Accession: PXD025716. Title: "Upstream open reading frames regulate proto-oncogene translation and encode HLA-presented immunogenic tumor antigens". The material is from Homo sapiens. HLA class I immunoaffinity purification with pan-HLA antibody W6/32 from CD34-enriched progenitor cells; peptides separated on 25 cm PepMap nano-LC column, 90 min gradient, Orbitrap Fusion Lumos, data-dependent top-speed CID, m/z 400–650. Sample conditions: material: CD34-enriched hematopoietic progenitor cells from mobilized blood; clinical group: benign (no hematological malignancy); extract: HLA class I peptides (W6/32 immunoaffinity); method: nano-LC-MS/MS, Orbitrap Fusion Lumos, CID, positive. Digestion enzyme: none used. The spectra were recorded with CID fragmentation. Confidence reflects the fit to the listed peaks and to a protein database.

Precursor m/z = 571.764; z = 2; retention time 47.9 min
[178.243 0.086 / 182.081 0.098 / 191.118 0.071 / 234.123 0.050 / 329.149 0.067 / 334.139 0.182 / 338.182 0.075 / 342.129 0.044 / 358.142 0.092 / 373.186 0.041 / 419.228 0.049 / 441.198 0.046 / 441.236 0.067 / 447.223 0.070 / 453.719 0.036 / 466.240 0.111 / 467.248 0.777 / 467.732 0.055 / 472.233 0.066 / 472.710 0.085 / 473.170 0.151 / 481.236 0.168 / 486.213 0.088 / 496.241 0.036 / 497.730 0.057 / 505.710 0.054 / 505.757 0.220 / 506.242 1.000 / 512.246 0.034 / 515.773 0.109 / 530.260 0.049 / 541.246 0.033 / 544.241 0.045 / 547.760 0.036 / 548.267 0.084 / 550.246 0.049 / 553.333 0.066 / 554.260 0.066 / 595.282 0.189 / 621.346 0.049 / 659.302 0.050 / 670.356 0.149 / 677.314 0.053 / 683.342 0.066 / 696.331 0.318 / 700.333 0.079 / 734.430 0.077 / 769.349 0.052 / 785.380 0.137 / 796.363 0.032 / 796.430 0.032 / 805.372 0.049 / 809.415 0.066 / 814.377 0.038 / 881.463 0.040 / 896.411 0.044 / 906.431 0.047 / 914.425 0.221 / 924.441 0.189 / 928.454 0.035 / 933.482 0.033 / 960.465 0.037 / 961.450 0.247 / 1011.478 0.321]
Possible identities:
* MPEDVKNFY (confidence 0.99)
PTMs: none | Calculated monoisotopic mass: 1141.5114 Da | Bonds covered: 7 of 8 | Protein: Tubulin polyglutamylase complex subunit 2 (TPGS2, Q68CL5) | Position in protein: 61-69 | Species: Homo sapiens | Precursor neutral mass: 1141.513 Da | Order not shown by the fragments: V5-K6
Ion assignments: [(182.081, "y1 +Y"), (329.149, "y2 +F"), (670.356, "y5 +VKN"), (785.380, "y6 +D"), (914.425, "y7 +E"), (1011.478, "y8 +P"), (506.242, "y8²⁺"), (358.142, "b3 +MPE"), (473.170, "b4 +D"), (700.333, "b6 +VK"), (814.377, "b7 +N"), (961.450, "b8 +F"), (554.260, "y4-NH3"), (896.411, "y7-H2O"), (497.730, "y8-NH3²⁺"), (796.363, "b7-H2O"), (472.710, "b8-NH3²⁺"), (342.129, "PED internal"), (441.198, "PEDV internal")]
Likely interfering peptide: AFDLTEQRY [z=2] - b3 334.139, y2 338.182, b4 447.223, y3 466.240, y4 595.282, b6 677.314, y5 696.331, b7 805.372, y6 809.415, y7 924.441